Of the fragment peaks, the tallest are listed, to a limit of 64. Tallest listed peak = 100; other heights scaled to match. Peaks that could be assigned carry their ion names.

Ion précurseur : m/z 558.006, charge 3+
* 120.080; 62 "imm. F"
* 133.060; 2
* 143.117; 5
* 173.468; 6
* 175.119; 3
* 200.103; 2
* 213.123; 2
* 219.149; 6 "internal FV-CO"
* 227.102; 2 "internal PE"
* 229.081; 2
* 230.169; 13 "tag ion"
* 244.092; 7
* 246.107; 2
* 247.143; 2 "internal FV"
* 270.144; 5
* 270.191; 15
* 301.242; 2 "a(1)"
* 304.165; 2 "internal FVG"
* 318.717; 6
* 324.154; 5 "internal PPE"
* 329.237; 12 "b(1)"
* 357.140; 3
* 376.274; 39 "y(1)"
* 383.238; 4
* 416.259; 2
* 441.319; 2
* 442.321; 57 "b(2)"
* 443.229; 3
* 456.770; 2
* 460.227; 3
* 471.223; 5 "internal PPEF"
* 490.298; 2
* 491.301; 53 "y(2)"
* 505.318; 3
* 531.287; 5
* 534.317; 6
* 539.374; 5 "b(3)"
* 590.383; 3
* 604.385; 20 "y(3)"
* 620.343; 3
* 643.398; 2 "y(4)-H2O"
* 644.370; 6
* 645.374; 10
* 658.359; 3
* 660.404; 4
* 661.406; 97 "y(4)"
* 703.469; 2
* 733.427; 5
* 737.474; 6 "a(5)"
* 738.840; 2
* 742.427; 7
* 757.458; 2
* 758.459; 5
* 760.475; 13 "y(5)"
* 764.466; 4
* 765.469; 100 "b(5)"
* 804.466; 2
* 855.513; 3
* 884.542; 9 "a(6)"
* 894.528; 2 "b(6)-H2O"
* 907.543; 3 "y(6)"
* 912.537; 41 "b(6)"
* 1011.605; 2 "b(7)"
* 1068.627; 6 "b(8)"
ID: [TMT6plex]-VLPPEFVGLDK[TMT6plex] (confidence 99%)
Matched intensity: 79%; Taxon: Chaetomium thermophilum; Observed mass: 1670.996 Da; Stretches of unproven order: P4-E5

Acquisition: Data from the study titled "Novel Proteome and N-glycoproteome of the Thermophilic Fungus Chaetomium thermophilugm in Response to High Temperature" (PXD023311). The analysed material came from Thermochaetoides thermophila. Recorded for this sample: strain: CGMCC 3.17990; material: mycelium; medium: CCM medium; time: 3 days growth; temperature: 30, 50 and 55 °C mixed in one TMT set; fraction: 7. Proteolysis was carried out with trypsin. Fragmentation by HCD; spectra measured on Q Exactive Plus.